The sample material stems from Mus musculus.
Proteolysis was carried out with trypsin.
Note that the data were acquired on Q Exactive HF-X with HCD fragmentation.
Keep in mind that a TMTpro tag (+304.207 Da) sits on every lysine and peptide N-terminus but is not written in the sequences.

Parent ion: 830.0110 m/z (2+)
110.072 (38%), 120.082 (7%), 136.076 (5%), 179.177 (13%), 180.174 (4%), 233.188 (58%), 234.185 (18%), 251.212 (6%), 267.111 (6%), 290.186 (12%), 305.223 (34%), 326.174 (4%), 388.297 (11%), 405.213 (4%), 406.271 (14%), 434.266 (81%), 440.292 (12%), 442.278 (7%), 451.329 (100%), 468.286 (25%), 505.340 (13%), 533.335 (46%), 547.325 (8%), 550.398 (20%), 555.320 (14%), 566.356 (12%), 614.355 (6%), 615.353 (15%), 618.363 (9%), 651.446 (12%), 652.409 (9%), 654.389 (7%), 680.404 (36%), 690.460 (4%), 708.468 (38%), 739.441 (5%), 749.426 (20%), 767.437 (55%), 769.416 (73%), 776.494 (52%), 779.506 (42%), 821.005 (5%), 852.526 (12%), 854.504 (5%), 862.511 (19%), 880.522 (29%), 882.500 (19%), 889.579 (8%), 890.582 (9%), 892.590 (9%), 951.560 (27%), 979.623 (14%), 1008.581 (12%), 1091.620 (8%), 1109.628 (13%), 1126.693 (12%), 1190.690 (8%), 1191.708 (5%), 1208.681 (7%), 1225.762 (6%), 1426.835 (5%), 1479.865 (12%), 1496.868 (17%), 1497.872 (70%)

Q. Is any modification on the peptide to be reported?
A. No, none.

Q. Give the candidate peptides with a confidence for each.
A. EVFSIAGTVK
Confidence: 99%

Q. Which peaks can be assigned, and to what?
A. imm. F (120.082), a1 (406.271), b1 (434.266), y1 (451.329), a2 (505.340), b2 (533.335), y2 (550.398), y3 (651.446), a3 (652.409), b3 (680.404), y4-H2O (690.460), y4 (708.468), a4 (739.441), b4-H2O (749.426), b4 (767.437), y5 (779.506), prec-H2O^2 (821.005), a5 (852.526), b5-H2O (862.511), b5 (880.522), y6 (892.590), b6 (951.560), y7 (979.623), b7 (1008.581), b8-H2O (1091.620), b8 (1109.628), y8 (1126.693), b9-H2O (1190.690), y9 (1225.762)

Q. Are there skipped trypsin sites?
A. Zero.

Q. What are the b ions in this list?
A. b1, b2, b3, b4, b5, b6, b7 and b8.

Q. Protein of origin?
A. Myelin expression factor 2 (Myef2, Q8C854), residues 242 to 251.

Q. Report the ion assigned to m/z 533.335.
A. What appears at m/z 533.335 is b2, namely the first 2 residues (EV), charge 1+.